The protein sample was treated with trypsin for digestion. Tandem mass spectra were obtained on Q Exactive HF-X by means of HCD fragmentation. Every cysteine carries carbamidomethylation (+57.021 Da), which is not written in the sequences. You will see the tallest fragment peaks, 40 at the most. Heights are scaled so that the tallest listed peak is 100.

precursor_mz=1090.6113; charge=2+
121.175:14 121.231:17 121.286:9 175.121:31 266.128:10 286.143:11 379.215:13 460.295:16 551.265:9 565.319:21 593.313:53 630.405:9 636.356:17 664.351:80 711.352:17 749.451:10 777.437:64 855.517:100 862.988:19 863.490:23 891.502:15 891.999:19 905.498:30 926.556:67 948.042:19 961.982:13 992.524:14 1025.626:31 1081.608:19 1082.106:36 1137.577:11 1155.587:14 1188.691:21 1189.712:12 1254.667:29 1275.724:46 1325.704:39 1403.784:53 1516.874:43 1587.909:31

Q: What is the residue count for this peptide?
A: 21 amino acid residues.

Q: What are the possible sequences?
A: IGDIGHAIQSYVAPQGLSVVR 99%

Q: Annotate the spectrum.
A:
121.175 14 n/a
121.231 17 n/a
121.286 9 n/a
175.121 31 y1
266.128 10 int GHA
286.143 11 b3
379.215 13 int IGHA
460.295 16 y4
551.265 9 n/a
565.319 21 a6
593.313 53 b6
630.405 9 y6
636.356 17 a7
664.351 80 b7
711.352 17 n/a
749.451 10 n/a
777.437 64 b8
855.517 100 y8
862.988 19 y16^2
863.490 23 y16^2 M+1
891.502 15 y17^2
891.999 19 y17^2 M+1
905.498 30 b9
926.556 67 y9
948.042 19 y18^2
961.982 13 n/a
992.524 14 b10
1025.626 31 y10
1081.608 19 prec-H2O^2
1082.106 36 prec-NH3^2
1137.577 11 b11-H2O
1155.587 14 b11
1188.691 21 y11
1189.712 12 n/a
1254.667 29 b12
1275.724 46 y12
1325.704 39 b13
1403.784 53 y13
1516.874 43 y14
1587.909 31 y15

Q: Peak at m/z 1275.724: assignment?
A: The ion y12 gives the peak at m/z 1275.724; it corresponds to the last 12 residues (SYVAPQGLSVVR), charge 1+.

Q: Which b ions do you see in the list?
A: b3, b6, b7, b8, b9, b10, b11, b12 and b13.

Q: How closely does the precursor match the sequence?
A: We calculate m/z 1090.5948, so the error is +15.2 ppm.

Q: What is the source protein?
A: Methionine aminopeptidase (map, A0A1D2LYX7, Brochothrix thermosphacta), residues 143 to 163; the same sequence is also encoded elsewhere (other genes: 1).